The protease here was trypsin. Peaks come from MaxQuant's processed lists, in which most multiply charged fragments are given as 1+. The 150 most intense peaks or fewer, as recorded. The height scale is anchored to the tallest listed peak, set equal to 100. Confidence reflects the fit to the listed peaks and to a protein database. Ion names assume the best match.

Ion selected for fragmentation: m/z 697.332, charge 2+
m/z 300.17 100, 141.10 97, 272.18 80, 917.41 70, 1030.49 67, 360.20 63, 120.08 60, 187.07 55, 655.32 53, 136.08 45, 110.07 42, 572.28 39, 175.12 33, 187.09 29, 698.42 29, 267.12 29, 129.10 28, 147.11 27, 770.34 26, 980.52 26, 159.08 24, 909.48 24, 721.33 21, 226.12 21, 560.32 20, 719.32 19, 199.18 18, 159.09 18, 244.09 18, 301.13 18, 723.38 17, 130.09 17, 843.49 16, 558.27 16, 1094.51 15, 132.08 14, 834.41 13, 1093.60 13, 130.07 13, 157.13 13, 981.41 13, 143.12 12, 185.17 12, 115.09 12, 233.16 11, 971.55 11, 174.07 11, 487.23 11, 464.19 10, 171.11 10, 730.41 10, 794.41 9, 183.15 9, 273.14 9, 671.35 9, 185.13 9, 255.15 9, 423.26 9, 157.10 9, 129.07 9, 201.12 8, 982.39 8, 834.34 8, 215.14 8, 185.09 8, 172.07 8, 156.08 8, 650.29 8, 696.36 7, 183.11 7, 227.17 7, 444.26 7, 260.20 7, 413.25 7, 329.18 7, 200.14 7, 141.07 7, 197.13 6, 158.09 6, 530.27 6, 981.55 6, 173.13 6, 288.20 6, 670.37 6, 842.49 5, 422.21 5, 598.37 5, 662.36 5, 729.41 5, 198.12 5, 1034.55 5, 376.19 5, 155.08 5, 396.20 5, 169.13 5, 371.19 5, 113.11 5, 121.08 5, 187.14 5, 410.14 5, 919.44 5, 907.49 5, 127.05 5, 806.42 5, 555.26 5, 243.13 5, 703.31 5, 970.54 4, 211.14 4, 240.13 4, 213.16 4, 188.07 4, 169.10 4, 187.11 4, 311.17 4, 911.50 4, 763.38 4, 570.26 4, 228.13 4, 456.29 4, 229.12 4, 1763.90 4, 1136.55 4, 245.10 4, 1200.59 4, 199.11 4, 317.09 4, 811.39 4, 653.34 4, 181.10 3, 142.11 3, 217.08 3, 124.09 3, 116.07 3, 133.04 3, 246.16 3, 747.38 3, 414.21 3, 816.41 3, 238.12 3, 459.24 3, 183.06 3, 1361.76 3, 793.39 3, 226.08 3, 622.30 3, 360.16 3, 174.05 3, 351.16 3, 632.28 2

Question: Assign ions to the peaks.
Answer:
- y1, 175.12
- y2, 246.16
- y4, 360.20
- y6, 572.28
- y7, 719.32
- y7^2, 360.16
- y8, 834.34
- y9, 981.41
- b2, 300.17
- b4, 560.32
- b7, 919.44
- y1-NH3, 158.09
- y6-NH3, 555.26
- y7-CH4SO, 655.32
- y8-CH4SO, 770.34
- y9-CH4SO, 917.41
- y10-CH4SO, 1030.49
- y11-NH3^2, 632.28
- a2, 272.18
- int(IFD), 376.19
- int(FDM[Oxidation]), 410.14
- F immonium, 120.08
- W immonium, 159.09
- F immonium+i, 121.08

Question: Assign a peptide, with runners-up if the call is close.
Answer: {"LWIFDM[Oxidation]PDGGAR": "almost certain"}

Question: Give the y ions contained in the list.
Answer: y1, y2, y4, y6, y7, y8 and y9.

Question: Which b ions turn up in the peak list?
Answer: b2, b4 and b7.

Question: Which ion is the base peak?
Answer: m/z 300.17 is labelled b2, which refers to the first 2 residues (LW), charge 1+.